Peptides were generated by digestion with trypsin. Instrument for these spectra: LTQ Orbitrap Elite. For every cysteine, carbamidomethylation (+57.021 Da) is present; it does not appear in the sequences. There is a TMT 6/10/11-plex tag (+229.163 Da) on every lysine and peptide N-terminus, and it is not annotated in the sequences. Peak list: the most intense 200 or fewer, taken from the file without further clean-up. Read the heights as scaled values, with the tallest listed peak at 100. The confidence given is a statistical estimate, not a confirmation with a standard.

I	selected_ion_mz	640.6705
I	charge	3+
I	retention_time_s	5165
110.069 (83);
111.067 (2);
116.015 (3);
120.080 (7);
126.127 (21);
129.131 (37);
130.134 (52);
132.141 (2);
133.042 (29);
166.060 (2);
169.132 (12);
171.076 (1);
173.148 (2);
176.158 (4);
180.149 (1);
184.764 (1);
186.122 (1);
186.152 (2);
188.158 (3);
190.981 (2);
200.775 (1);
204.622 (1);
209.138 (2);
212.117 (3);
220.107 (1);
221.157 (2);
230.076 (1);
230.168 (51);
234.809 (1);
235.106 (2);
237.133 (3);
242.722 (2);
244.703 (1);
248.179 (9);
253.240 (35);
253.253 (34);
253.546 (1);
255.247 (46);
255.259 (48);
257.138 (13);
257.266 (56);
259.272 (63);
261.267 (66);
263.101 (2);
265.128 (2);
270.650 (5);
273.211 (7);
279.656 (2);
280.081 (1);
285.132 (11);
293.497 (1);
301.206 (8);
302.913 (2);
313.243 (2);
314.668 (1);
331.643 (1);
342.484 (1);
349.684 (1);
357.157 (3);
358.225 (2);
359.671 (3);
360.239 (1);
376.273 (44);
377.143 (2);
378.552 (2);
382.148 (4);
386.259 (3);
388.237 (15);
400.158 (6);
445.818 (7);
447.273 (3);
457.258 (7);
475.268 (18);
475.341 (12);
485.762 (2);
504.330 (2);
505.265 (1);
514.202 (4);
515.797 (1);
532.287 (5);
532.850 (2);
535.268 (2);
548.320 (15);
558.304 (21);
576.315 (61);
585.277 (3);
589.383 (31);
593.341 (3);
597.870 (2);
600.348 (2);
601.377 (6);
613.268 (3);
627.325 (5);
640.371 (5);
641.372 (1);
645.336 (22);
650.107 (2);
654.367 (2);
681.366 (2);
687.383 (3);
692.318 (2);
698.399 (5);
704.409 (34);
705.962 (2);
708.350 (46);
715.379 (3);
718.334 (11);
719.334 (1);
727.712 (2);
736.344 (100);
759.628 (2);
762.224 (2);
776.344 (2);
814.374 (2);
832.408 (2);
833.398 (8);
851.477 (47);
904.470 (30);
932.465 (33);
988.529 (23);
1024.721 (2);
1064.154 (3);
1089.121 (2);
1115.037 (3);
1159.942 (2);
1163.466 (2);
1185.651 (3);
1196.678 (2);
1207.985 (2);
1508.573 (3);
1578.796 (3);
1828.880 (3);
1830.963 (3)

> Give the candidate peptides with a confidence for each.
ASSTCPVHFDNVK (confidence 0.99)

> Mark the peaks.
y1 376.273 | y2 475.341 | y3 589.383 | y4 704.409 | y5 851.477 | y6 988.529 | b1 301.206 | b2 388.237 | b3 475.268 | b4 576.315 | b5 736.344 | b6 833.398 | b7 932.465 | b8++ 535.268 | y4-NH3 687.383 | y6-H2O++ 485.762 | b3-H2O 457.258 | b4-H2O 558.304 | b5-H2O 718.334 | a1 273.211 | a2 360.239 | a3 447.273 | a4 548.320 | a5 708.350 | a7 904.470 | internal-VH-CO 209.138 | internal-DN 230.076 | internal-FD-CO 235.106 | internal-VH 237.133 | internal-HF-CO 257.138 | internal-FD 263.101 | internal-HF 285.132 | internal-CPV 357.157 | internal-FDN 377.143 | internal-HFD 400.158 | internal-HFDN 514.202 | immonium H 110.069 | immonium F 120.080 | immonium C(cam) 133.042 | whole tag 230.168 | tag reporter 126.127 | tag reporter 129.131 | tag reporter 130.134 | b5-H2O isotope 719.334

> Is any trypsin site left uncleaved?
No missed sites.

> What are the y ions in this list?
y1, y2, y3, y4, y5 and y6.

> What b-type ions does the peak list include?
b1, b2, b3, b4, b5, b6, b7 and b8.

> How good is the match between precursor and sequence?
With a calculated m/z of 640.6732, the error comes to -4.2 ppm.